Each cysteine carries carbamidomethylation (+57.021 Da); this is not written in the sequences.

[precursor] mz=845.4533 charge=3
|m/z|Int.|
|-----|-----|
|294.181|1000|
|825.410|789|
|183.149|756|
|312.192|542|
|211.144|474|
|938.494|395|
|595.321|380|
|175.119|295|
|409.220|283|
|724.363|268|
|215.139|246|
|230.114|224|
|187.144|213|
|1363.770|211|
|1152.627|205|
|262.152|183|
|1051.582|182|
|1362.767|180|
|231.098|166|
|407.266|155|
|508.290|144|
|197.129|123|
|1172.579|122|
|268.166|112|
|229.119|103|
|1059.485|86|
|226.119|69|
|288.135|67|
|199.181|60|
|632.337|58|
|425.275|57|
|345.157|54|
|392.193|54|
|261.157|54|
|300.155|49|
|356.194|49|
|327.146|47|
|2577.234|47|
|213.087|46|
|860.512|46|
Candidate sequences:
#1 WTGINALDMGIPLTLITESVFSR (0.99)
Modifications: none | Monoisotopic mass: 2533.3250 Da | Precursor error: +5.1 ppm | Protein: 6-phosphogluconate dehydrogenase, decarboxylating (gnd, A0AAW4ALD8) | Protein positions: 265-287 | Protein's organism: Vibrio anguillarum
Assigned peaks: 294.181 is internal PLT-H2O; 825.410 is y7; 183.149 is internal IP-CO; 312.192 is internal PLT; 211.144 is internal IP; 938.494 is y8; 595.321 is y5; 175.119 is y1; 409.220 is y3; 724.363 is y6; 215.139 is internal LT; 187.144 is internal LT-CO; 1363.770 is y12 iso1; 1152.627 is y10; 262.152 is y2; 1051.582 is y9; 1362.767 is y12; 231.098 is internal TE; 508.290 is y4; 197.129 is internal LT-H2O; 1172.579 is b11; 268.166 is internal GIP; 229.119 is internal LD; 1059.485 is b10; 288.135 is b2; 425.275 is internal IPLT; 345.157 is b3; 392.193 is y3-NH3; 300.155 is internal ALD; 356.194 is internal GINA; 327.146 is b3-H2O; 213.087 is internal TE-H2O

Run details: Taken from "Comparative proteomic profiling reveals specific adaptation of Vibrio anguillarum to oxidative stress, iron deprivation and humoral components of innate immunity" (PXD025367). The sample originates from Vibrio anguillarum. The protease here was trypsin. The spectra come from Q Exactive, and fragmentation was by HCD.